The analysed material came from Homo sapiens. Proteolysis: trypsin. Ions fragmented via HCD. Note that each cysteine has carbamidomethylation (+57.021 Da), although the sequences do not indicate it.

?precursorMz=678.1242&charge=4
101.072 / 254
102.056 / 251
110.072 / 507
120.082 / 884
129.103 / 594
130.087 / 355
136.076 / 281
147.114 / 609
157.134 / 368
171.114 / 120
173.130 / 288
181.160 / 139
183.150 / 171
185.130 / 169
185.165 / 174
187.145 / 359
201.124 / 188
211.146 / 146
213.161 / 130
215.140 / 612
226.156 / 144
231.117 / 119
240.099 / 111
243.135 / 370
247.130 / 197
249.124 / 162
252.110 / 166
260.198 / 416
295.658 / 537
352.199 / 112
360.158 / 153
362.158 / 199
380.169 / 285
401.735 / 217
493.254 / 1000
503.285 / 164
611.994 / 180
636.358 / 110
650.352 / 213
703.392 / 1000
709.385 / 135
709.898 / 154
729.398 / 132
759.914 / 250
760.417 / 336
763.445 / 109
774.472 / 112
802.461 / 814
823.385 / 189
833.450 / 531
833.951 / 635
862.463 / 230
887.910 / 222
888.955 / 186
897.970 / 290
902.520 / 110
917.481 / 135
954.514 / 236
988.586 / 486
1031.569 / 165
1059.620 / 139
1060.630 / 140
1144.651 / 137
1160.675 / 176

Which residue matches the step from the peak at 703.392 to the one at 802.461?
Difference 99.069, in line with valine (V) (residue mass 99.068).

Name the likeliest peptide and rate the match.
  HNQLPLVIEFTEQTAPKIFGGEIK | very strong

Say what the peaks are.
101.072 -> immonium Q, 102.056 -> immonium E, 110.072 -> immonium H, 120.082 -> immonium F, 129.103 -> y1-H2O, 130.087 -> y1-NH3, 147.114 -> y1, 183.150 -> LP-CO internal, 185.165 -> LV-CO internal, 211.146 -> LP internal, 213.161 -> LV internal, 215.140 -> IE-CO internal, 226.156 -> PK internal, 243.135 -> IE internal, 247.130 -> b4^2+, 249.124 -> FT internal, 252.110 -> b2, 260.198 -> y2, 295.658 -> b5^2+, 352.199 -> b6^2+, 362.158 -> b3-H2O, 380.169 -> b3, 401.735 -> b7^2+, 493.254 -> b4, 503.285 -> y5, 636.358 -> y12-NH3^2+, 650.352 -> y6, 703.392 -> b6, 709.385 -> y13^2+, 759.914 -> y14^2+, 760.417 -> y14^2+ isotope, 763.445 -> y7, 802.461 -> b7, 833.450 -> y15^2+, 833.951 -> y15^2+ isotope, 897.970 -> y16^2+, 954.514 -> y17^2+, 988.586 -> y9, 1059.620 -> y10, 1060.630 -> y10 isotope, 1160.675 -> y11

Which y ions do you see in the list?
y1, y2, y5, y6, y7, y9, y10, y11, y13, y14, y15, y16 and y17.

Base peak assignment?
m/z 493.254 corresponds to b4, i.e. the first 4 residues (HNQL), charge 1+.

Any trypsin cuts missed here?
1 left uncut: after K17.

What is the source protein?
Protein disulfide-isomerase (P4HB, P07237), residues 231 to 254.